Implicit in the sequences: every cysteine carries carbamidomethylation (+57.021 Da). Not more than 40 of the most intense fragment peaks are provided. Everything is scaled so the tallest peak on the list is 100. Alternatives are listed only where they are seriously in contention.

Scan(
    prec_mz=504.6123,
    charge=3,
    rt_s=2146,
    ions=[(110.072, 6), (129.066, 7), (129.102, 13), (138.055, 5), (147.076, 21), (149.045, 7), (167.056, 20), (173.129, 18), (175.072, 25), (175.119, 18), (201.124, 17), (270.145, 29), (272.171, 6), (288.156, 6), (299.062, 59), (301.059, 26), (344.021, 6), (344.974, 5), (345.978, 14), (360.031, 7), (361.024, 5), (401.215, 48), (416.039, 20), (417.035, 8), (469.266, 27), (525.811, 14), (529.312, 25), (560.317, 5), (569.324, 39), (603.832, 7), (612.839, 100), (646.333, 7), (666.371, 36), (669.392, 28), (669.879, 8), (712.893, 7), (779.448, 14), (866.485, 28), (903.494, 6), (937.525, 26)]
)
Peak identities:
- y1, 175.119
- y3, 401.215
- y4, 529.312
- y5, 666.371
- y6, 779.448
- y7, 866.485
- y8, 937.525
- y8++, 469.266
- y9++, 525.811
- y10++, 569.324
- y11++, 612.839
- y13++, 712.893
- b2, 175.072
- b3, 288.156
- b7, 646.333
- y10-H2O++, 560.317
- y11-H2O++, 603.832
- b3-H2O, 270.145
- a2, 147.076
- int(SL-CO), 173.129
- int(SL), 201.124
- imm(H), 110.072
Interpretation: SSLSSLASLHKPER [99%]
Mods: none
Chemical formula: C64H110N20O22
Theoretical neutral mass: 1510.8104 Da
Explained intensity: 68%
Source protein: E3 ubiquitin-protein ligase RNF169 (RNF169, Q8NCN4)
Observed mass: 1510.815 Da
Order not shown by the fragments: P12-E13

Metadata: Taxon: Homo sapiens. Spectra were acquired by HCD fragmentation.